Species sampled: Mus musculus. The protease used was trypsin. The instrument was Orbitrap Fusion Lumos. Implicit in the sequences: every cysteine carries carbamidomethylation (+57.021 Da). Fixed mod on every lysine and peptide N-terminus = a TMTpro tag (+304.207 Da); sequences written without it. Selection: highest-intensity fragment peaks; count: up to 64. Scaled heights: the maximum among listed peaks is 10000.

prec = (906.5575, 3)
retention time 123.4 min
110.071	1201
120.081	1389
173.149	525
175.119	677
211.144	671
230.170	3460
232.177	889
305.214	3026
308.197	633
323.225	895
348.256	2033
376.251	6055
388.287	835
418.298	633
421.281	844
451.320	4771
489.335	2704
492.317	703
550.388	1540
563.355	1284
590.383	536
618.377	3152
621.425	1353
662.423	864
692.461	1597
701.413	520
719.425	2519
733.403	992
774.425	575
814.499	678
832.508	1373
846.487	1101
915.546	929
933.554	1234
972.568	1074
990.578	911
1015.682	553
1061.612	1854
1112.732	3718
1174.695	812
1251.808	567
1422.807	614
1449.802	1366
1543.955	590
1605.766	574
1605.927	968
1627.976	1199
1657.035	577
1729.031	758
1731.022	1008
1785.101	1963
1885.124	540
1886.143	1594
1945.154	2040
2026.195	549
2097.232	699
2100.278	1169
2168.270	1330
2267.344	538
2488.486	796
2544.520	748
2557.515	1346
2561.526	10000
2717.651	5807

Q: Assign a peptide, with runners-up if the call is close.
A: ALETLTGALFQRPPLIAAVK [99%]

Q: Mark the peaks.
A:
y1 451.320
y2 550.388
y3 621.425
y4 692.461
y7 1015.682
y8 1112.732
y11 1543.955
y12 1657.035
y14 1785.101
y15 1886.143
y17 2100.278
b1 376.251
b2 489.335
b3 618.377
b4 719.425
b5 832.508
b6 933.554
b7 990.578
b8 1061.612
b9 1174.695
b12 1605.927
b16 2026.195
b17 2097.232
b18 2168.270
b19 2267.344
y9-NH3 1251.808
b4-H2O 701.413
b5-H2O 814.499
b6-H2O 915.546
b7-H2O 972.568
a1 348.256
a3 590.383
parent 2717.651
int. PL 211.144
int. PPL 308.197
int. PPLI 421.281
int. PPLIA 492.317
int. PPLIAA 563.355
immonium F 120.081
tag ion 305.214

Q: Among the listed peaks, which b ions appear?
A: b1, b2, b3, b4, b5, b6, b7, b8, b9, b12, b16, b17, b18 and b19.

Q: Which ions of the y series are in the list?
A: y1, y2, y3, y4, y7, y8, y11, y12, y14, y15 and y17.

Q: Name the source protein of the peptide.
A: H/ACA ribonucleoprotein complex subunit DKC1 (Dkc1, Q9ESX5), residues 172 to 191.